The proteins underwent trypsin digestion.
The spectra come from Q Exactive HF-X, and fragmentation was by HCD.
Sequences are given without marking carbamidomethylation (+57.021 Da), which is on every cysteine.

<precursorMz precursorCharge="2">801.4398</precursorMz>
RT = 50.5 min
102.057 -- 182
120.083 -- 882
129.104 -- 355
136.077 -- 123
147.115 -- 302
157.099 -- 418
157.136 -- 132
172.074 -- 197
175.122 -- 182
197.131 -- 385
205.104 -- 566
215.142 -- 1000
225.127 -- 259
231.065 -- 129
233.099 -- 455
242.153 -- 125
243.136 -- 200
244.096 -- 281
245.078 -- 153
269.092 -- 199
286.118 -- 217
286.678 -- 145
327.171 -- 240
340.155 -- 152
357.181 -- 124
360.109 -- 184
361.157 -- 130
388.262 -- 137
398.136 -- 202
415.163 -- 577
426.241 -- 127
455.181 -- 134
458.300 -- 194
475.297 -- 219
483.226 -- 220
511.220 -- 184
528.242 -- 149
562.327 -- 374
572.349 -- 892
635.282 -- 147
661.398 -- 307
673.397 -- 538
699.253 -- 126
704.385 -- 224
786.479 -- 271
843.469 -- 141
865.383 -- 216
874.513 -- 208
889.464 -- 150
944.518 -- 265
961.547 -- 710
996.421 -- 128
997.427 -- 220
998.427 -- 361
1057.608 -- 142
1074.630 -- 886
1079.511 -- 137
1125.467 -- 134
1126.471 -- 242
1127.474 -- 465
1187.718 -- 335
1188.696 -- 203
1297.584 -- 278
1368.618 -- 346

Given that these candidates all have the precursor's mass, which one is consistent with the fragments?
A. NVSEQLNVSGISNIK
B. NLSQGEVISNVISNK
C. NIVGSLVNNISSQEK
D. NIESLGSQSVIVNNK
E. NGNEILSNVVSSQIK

Answer: E, NGNEILSNVVSSQIK. Series b and y, matched ions: 1 for A, 2 for B, 1 for C, 2 for D and 11 for E.

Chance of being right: 99%
What each peak is:
102.057  E immonium
129.104  y1-H2O
147.115  y1
172.074  b2
269.092  b3-NH3
286.118  b3
357.181  internal NEI
388.262  y3
398.136  b4-NH3
415.163  b4
475.297  y4
511.220  b5-NH3
562.327  y5
661.398  y6
874.513  y8
944.518  y9-NH3
961.547  y9
1057.608  y10-NH3
1074.630  y10
1187.718  y11
Probably mixed in: TMAGLEMTEEMAER/2 at m/z 799.86, with y1 175.122, b2 233.099, b4 361.157, y7 865.383, y8 996.421, y9 1125.467